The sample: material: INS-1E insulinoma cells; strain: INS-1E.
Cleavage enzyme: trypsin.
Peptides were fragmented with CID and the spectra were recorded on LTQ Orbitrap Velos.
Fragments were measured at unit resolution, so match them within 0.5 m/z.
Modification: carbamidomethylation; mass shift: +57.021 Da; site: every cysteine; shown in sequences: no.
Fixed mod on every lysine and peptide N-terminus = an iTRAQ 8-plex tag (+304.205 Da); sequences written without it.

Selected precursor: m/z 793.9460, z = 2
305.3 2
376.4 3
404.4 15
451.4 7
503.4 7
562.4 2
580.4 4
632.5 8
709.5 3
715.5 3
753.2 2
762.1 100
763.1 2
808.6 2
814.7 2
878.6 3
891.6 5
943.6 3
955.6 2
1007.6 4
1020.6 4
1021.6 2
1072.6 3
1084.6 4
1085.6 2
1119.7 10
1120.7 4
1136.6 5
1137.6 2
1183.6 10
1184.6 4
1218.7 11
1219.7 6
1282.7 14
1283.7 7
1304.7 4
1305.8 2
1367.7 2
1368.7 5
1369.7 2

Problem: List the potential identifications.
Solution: {"VVEM[+15.9949]VEEK": "confident, 99%"}

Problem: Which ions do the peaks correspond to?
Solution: 451.4 = y1; 580.4 = y2; 709.5 = y3; 808.6 = y4; 955.6 = y5; 1084.6 = y6; 1183.6 = y7; 404.4 = b1; 503.4 = b2; 632.5 = b3; 878.6 = b5; 1007.6 = b6; 1136.6 = b7; 562.4 = y2-H2O; 1119.7 = b7-NH3; 376.4 = a1; 1085.6 = y6+i; 1120.7 = b7-NH3+i; 1137.6 = b7+i; 1184.6 = y7+i

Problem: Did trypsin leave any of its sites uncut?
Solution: Count: 0.